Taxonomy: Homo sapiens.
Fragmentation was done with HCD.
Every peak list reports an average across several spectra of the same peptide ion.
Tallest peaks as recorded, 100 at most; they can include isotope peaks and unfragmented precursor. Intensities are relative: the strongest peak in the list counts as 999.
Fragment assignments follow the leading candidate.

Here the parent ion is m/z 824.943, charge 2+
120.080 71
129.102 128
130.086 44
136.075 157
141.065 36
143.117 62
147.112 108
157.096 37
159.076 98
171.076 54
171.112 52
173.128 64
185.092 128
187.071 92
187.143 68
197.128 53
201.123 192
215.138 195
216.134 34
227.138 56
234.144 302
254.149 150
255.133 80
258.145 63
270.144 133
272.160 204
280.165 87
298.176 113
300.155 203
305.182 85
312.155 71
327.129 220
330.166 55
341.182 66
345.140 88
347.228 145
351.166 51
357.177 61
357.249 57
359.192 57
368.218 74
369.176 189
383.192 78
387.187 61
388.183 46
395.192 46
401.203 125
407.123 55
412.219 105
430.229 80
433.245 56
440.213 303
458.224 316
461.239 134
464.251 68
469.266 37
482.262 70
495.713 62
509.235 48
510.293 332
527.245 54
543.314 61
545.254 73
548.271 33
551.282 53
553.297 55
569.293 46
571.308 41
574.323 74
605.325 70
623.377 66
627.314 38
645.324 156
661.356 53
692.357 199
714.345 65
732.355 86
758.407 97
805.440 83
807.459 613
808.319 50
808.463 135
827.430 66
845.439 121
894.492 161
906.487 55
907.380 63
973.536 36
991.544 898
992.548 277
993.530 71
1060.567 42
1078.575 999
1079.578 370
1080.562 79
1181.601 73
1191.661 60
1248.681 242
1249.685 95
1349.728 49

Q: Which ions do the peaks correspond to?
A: y_1 147.112; y_2 234.144; y_3 347.228; y_4 510.293; y_5 623.377; y_7 807.459; y_8 894.492; y_9 991.544; y_10 1078.575; y_11 1191.661; y_12 1248.681; y_13 1349.728; b_2 187.071; b_3 300.155; b_4 401.203; b_5 458.224; b_6 571.308; y_1-H2O 129.102; y_1-NH3 130.086; y_2-H2O 216.134; y_9-H2O 973.536; y_10-H2O 1060.567; b_4-H2O 383.192; b_5-H2O 440.213; b_6-H2O 553.297; a_2 159.076; a_3 272.160; a_5 430.229; a_6 543.314; int GI-CO 143.117; int SP-CO 157.096; int GI 171.112; int IS-CO 173.128; int SP 185.092; int LT-CO 187.143; int LT-H2O 197.128; int IS 201.123; int LT 215.138; int GIS 258.145; int ISP-H2O 280.165; int ISP 298.176; int DLT-H2O 312.155; int DLT 330.166; int TGIS 359.192; int SPSP 369.176; int DLTG 387.187; int PSLY 461.239; int PSPSL 482.262; int PSLYL 574.323; int PSPSLY 645.324; int PSLYLS 661.356; immonium Y 136.075; y_7 13C 808.463; y_9 13C 992.548; y_10 13C 1079.578; y_12 13C 1249.685

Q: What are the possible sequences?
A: ADLTGISPSPSLYLSK, 99%

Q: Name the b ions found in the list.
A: b2, b3, b4, b5 and b6.